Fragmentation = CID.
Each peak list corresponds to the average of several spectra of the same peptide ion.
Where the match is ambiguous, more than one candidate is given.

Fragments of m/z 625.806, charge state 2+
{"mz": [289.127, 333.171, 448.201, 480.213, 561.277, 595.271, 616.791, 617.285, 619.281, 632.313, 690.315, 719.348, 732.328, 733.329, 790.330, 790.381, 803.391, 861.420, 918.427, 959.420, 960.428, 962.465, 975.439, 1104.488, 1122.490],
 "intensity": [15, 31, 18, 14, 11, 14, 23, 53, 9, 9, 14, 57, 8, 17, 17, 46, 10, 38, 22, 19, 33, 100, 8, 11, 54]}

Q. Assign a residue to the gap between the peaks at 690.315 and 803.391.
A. The gap equals 113.076 and corresponds to leucine or isoleucine (L/I), which has a residue mass of 113.084.

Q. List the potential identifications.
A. KC[+57.0215]TAASALDGEK, 99%

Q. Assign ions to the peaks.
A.
289.127  b(2)
333.171  y(3)
448.201  y(4)
561.277  y(5)
616.791  p-H2O^2
617.285  p-NH3^2
619.281  b(6)
632.313  y(6)
690.315  b(7)
719.348  y(7)
790.381  y(8)
803.391  b(8)
861.420  y(9)
918.427  b(9)
962.465  y(10)
975.439  b(10)
1104.488  b(11)
1122.490  y(11)

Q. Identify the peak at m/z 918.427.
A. m/z 918.427 is due to b(9), that is, the first 9 residues (KCTAASALD), charge 1+.

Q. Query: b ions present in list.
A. b2, b6, b7, b8, b9, b10 and b11.

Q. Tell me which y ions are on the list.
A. y3, y4, y5, y6, y7, y8, y9, y10 and y11.